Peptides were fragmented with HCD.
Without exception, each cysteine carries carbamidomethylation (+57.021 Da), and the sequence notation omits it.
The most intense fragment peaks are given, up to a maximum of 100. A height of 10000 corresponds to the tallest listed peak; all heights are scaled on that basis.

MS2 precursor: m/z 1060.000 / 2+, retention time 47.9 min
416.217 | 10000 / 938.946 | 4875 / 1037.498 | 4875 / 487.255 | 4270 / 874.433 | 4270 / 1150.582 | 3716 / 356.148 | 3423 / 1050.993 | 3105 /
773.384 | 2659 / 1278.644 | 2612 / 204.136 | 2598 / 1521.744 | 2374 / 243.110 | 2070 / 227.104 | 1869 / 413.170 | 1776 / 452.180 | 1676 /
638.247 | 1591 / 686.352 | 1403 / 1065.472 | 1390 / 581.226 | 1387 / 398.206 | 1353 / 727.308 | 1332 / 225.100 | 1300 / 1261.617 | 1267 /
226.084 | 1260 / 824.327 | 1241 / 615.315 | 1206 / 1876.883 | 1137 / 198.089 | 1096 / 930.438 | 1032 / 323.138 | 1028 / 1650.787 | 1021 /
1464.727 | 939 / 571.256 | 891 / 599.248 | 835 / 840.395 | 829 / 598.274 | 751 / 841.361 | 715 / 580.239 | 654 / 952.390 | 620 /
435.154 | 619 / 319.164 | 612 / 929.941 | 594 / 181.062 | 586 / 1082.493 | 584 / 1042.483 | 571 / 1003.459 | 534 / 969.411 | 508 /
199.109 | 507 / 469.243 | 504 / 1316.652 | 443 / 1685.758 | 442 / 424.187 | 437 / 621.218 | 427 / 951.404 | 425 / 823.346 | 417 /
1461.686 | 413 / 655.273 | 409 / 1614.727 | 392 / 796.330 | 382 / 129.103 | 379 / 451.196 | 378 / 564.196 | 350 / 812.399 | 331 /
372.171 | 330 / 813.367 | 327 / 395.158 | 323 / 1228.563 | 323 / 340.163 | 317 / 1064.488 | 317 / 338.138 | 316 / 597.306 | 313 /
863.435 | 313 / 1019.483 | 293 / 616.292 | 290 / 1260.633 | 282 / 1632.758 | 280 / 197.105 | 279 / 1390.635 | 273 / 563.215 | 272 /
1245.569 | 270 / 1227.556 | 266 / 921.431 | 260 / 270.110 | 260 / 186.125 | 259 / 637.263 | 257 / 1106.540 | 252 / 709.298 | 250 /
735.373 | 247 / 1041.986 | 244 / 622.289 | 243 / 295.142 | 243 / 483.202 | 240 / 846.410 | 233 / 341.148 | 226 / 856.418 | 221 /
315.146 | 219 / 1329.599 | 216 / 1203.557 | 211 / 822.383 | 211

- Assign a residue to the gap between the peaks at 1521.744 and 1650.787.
  Subtraction gives 129.043, which matches the residue mass of glutamate (E) (129.043).

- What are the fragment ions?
  - 204.136: y2 +GK
- 319.164: y3 +D
- 416.217: y4 +P
- 487.255: y5 +A
- 615.315: y6 +Q
- 686.352: y7 +A
- 773.384: y8 +S
- 874.433: y9 +T
- 1037.498: y10 +Y
- 1150.582: y11 +L
- 1278.644: y12 +Q
- 1464.727: y13 +W
- 1521.744: y14 +G
- 1650.787: y15 +E
- 1876.883: y17 +PE
- 938.946: y17++
- 243.110: b2 +QN
- 340.163: b3 +P
- 655.273: b6 +EEG
- 841.361: b7 +W
- 969.411: b8 +Q
- 1082.493: b9 +L
- 1245.569: b10 +Y
- 129.103: y1-H2O
- 186.125: y2-H2O
- 398.206: y4-H2O
- 469.243: y5-H2O
- 597.306: y6-H2O
- 856.418: y9-H2O
- 1019.483: y10-H2O
- 1260.633: y12-H2O
- 1261.617: y12-NH3
- 929.941: y17-H2O++
- 930.438: y17-NH3++
- 225.100: b2-H2O
- 226.084: b2-NH3
- 323.138: b3-NH3
- 451.196: b4-H2O
- 452.180: b4-NH3
- 580.239: b5-H2O
- 581.226: b5-NH3
- 637.263: b6-H2O
- 638.247: b6-NH3
- 823.346: b7-H2O
- 824.327: b7-NH3
- 951.404: b8-H2O
- 952.390: b8-NH3
- 1064.488: b9-H2O
- 1065.472: b9-NH3
- 1227.556: b10-H2O
- 1614.727: b14-H2O
- 1685.758: b15-H2O
- 1050.993: precursor-H2O++
- 199.109: int. PE-CO
- 227.104: int. PE
- 270.110: int. PDG
- 315.146: int. WQ
- 338.138: int. PEE-H2O
- 341.148: int. NPE
- 356.148: int. PEE
- 372.171: int. GWQ
- 413.170: int. PEEG
- 599.248: int. PEEGW
- 727.308: int. PEEGWQ
- 1228.563: b10-H2O isotope

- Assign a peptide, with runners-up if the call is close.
  * QNPEEGWQLYTSAQAPDGK 99%

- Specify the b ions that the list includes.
  b2, b3, b6, b7, b8, b9 and b10.